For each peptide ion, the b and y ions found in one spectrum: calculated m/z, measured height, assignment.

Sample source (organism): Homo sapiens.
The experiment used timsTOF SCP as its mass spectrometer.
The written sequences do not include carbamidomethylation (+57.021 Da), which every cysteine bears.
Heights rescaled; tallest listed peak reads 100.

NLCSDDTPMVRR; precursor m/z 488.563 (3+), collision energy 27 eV
329.694  68 "y5++" / 331.220  37 "y2" / 380.218  38 "y6++" / 388.165  29 "b3" / 430.288  36 "y3"
437.732  31 "y7++" / 495.245  28 "y8++" / 538.761  100 "y9++" / 618.777  76 "y10++" / 658.382  42 "y5"
675.319  42 "y11++" / 705.251  12 "b6" / 759.429  40 "y6" / 989.483  28 "y8"

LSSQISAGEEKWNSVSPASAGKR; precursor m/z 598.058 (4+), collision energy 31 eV
295.174  52 "y6++" / 343.701  61 "y7++" / 360.235  31 "y3" / 387.217  66 "y8++" / 416.214  100 "b4"
431.272  30 "y4" / 480.267  38 "y10++" / 518.305  72 "y5" / 529.298  30 "b5" / 537.289  27 "y11++"
589.342  47 "y6" / 616.330  67 "b6" / 630.328  59 "y12++" / 686.394  43 "y7" / 694.376  47 "y13++"
744.389  37 "b8" / 773.426  32 "y8" / 851.929  6 "y16++" / 852.415  60 "b16++" / 872.495  49 "y9"
930.964  36 "y18++" / 1002.474  40 "b10" / 1073.570  31 "y11"

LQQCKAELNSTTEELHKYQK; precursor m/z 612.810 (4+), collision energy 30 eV
275.171  51 "y2" / 329.671  32 "b5++" / 365.189  42 "b6++" / 370.208  49 "b3" / 429.711  42 "b7++"
438.235  89 "y3" / 473.261  52 "y7++" / 530.239  40 "b4" / 566.330  18 "y4" / 586.790  82 "b10++"
588.306  100 "y9++" / 638.830  30 "y10++" / 658.334  39 "b5" / 682.346  7 "y11++" / 703.389  39 "y5"
729.371  19 "b6" / 739.368  34 "y12++" / 795.910  51 "y13++" / 816.473  24 "y6" / 858.414  9 "b7"
860.431  44 "y14++" / 945.515  61 "y7" / 971.498  38 "b8" / 1074.558  46 "y8" / 1175.605  10 "y9"
1276.653  34 "y10" / 1363.685  26 "y11"

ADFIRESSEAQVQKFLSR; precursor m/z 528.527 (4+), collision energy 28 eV
334.140  88 "b3" / 375.235  84 "y3" / 522.303  100 "y4" / 650.398  48 "y5" / 778.457  41 "y6"
877.525  46 "y7"

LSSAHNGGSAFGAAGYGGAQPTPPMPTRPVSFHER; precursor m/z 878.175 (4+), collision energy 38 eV
441.707  72 "b10++" / 543.752  83 "b12++" / 579.270  75 "b13++" / 588.289  45 "y4" / 610.294  57 "b6"
614.789  84 "b14++" / 643.300  35 "b15++" / 753.342  25 "b17++" / 775.898  67 "y13++" / 811.369  41 "b9"
817.371  100 "b19++" / 826.422  74 "y14++" / 871.442  49 "y7" / 874.949  51 "y15++" / 881.401  37 "b20++"
938.978  57 "y16++" / 1003.007  56 "y18++" / 1031.518  55 "y19++" / 1086.496  58 "b12" / 1157.533  58 "b13"
1228.571  9 "b14"

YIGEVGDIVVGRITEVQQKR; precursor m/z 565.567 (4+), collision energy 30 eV
277.155  46 "b2" / 334.176  73 "b3" / 394.225  54 "y6++" / 463.219  34 "b4" / 562.287  73 "b5"
579.341  22 "y9++" / 607.852  64 "y10++" / 657.386  75 "y11++" / 658.399  35 "y5" / 706.920  63 "y12++"
734.336  24 "b7" / 763.462  100 "y13++" / 787.442  72 "y6" / 820.976  84 "y14++" / 849.487  51 "y15++"
899.021  61 "y16++" / 1048.595  9 "y19++"

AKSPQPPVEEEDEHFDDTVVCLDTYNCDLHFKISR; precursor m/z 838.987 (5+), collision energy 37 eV
256.645  88 "b5++" / 262.151  26 "y2" / 287.171  75 "b3" / 375.235  33 "y3" / 394.232  54 "y6++"
450.774  43 "y7++" / 503.330  40 "y4" / 512.283  78 "b5" / 532.275  81 "b10++" / 588.303  61 "y9++"
645.325  51 "y10++" / 650.398  76 "y5" / 726.856  60 "y11++" / 777.380  65 "y12++" / 787.360  41 "b14++"
787.457  39 "y6" / 805.457  50 "b8" / 834.894  8 "y13++" / 860.894  32 "b15++" / 891.436  37 "y14++"
900.541  32 "y7" / 934.499  49 "b9" / 971.451  21 "y15++" / 975.921  32 "b17++" / 1020.985  43 "y16++"
1026.445  100 "b18++" / 1075.979  63 "b19++" / 1125.513  68 "b20++" / 1205.529  25 "b21++"

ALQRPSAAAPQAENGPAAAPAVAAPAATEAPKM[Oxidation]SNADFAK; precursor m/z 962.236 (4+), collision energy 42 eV
546.301  72 "b11++" / 581.820  75 "b12++" / 665.325  19 "y6" / 703.363  67 "b14++" / 731.873  100 "b15++"
795.447  18 "b8" / 866.484  57 "b9" / 963.537  18 "b10" / 1037.517  76 "y21++"

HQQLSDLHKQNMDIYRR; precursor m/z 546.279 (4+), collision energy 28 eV
247.645  44 "y3++" / 266.125  44 "b2" / 304.187  50 "y4++" / 331.220  41 "y2" / 355.167  44 "b6++"
361.701  36 "y5++" / 394.183  23 "b3" / 480.238  24 "b8++" / 484.243  44 "y7++" / 507.267  21 "b4"
544.286  42 "b9++" / 548.272  64 "y8++" / 607.367  34 "y4" / 608.315  43 "b10++" / 612.319  35 "y9++"
680.849  41 "y10++" / 709.326  100 "b6" / 722.394  39 "y5" / 737.391  35 "y11++" / 788.370  26 "b13++"
822.410  28 "b7" / 838.420  6 "y13++" / 959.469  20 "b8"